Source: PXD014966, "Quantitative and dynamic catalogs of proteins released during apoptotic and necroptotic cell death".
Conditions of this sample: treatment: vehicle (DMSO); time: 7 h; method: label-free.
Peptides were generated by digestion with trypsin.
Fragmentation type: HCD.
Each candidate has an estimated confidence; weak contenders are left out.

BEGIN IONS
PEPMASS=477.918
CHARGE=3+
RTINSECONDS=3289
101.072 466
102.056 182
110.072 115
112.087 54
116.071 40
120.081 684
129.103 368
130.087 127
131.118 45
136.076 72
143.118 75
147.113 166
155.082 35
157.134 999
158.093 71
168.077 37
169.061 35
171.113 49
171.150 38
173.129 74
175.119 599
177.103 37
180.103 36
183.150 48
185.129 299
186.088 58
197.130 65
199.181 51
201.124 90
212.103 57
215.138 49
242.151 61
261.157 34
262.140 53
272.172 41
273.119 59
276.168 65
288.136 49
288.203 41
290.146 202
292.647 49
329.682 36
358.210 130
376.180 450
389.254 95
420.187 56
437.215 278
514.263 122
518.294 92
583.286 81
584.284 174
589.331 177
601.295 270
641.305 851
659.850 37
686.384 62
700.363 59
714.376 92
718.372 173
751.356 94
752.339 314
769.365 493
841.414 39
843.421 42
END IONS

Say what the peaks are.
175.119 y1 | 276.168 y2 | 389.254 y3 | 518.294 y4 | 589.331 y5 | 718.372 y6 | 514.263 b4 | 601.295 b5 | 714.376 b6 | 843.421 b7 | 158.093 y1-NH3 | 700.363 y6-H2O | 583.286 b5-H2O | 686.384 a6 | 102.056 immonium E | 112.087 immonium R-NH3

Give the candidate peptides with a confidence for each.
RELDSIEAELTR, probability 99%
Likely interfering peptide: ALQGFFDR, 2+, precursor 477.25. Ions: 185.129 b2 | 290.146 y2 | 437.215 y3 | 584.284 y4 | 641.305 y5 | 769.365 y6